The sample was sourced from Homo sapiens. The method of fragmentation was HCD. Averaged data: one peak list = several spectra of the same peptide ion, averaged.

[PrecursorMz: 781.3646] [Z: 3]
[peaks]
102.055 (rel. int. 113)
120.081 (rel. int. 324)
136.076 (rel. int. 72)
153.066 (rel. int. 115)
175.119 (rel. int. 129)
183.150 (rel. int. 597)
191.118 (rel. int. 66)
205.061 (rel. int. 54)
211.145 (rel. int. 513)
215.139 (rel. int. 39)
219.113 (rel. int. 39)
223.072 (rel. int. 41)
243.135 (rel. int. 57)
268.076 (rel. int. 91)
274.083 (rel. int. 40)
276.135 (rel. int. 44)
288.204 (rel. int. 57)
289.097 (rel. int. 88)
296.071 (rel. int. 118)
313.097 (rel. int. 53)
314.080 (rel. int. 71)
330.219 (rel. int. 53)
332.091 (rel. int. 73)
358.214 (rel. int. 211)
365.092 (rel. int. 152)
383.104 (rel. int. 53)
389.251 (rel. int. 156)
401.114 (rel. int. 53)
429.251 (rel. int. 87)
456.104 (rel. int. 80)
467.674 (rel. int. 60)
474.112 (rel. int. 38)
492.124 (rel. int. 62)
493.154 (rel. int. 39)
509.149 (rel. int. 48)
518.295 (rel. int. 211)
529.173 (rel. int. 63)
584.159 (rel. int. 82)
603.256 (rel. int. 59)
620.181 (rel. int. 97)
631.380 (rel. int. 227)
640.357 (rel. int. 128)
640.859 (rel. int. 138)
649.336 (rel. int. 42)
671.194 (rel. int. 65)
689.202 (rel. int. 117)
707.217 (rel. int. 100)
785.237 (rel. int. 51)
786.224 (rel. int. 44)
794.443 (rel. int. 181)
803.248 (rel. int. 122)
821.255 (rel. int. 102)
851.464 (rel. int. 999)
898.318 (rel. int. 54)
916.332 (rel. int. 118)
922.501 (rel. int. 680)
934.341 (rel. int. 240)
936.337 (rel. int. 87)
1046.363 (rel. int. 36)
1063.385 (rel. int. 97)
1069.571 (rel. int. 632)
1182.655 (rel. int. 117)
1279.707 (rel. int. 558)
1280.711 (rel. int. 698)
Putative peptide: [+42.0106]-EC[+57.0215]C[+57.0215]QSNLEPLFAGYIETLR
Est. probability: 99%
Molecular formula: C101H156N26O34S2
Calculated mass: 2341.0719 Da
Cleavages seen: 17 of 18
Source protein: Keratin, type II cuticular Hb3 (KRT83, P78385)
Protein positions: 150-168
Organism: Homo sapiens
Residues whose order the peaks leave open: E1-C2
Peak assignments: 102.055: Imm-E, 120.081: Imm-F, 136.076: Imm-Y, 175.119: y1, 183.150: PL-CO internal, 191.118: FA-CO internal, 211.145: PL internal, 215.139: TL internal, 219.113: FA internal, 243.135: LE internal, 276.135: FAG internal, 288.204: y2, 289.097: C[+57.0215]Q internal, 314.080: b2-H2O, 332.091: b2, 358.214: PLF internal, 389.251: y3, 429.251: PLFA internal, 474.112: b3-H2O, 492.124: b3, 518.295: y4, 620.181: b4, 631.380: y5, 640.357: y11(2+), 640.859: y11(2+) 13C, 649.336: PLFAGY internal, 689.202: b5-H2O, 707.217: b5, 794.443: y6, 803.248: b6-H2O, 821.255: b6, 851.464: y7, 916.332: b7-H2O, 922.501: y8, 934.341: b7, 1046.363: b8-NH3, 1063.385: b8, 1069.571: y9, 1182.655: y10, 1279.707: y11, 1280.711: y11 13C